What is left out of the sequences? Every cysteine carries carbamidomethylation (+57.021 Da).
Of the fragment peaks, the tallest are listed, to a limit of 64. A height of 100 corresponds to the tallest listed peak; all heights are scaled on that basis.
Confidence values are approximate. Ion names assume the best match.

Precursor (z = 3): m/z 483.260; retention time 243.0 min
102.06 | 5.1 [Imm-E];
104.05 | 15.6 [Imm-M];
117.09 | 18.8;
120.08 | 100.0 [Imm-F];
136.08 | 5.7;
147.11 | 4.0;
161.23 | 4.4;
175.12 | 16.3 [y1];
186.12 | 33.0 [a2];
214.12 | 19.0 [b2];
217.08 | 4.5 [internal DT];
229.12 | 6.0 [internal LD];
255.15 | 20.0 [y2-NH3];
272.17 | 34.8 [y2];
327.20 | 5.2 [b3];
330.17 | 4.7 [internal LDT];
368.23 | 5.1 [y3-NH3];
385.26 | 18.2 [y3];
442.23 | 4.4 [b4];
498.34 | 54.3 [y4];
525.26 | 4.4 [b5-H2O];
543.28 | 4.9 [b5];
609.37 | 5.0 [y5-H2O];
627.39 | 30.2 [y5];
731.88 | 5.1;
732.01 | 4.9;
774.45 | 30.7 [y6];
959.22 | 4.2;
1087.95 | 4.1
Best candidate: NVLDTMFELLPR - almost certain, 99%
Chemical formula: C65H106N16O19S; Explained intensity: 89%; Cleavages seen: 10 of 11; Species: Homo sapiens; Neutral mass: 1446.758 Da

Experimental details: Species of origin: Homo sapiens. Sample conditions: strain: OVISE; material: cultured cells; genotype: ARID1A mutant with tet-inducible wild-type ARID1A; treatment: vehicle (DMSO); time: 96 h; medium: RPMI 1640 with 10% fetal calf serum. Digestion enzyme: trypsin. The peptide ions were fragmented by HCD.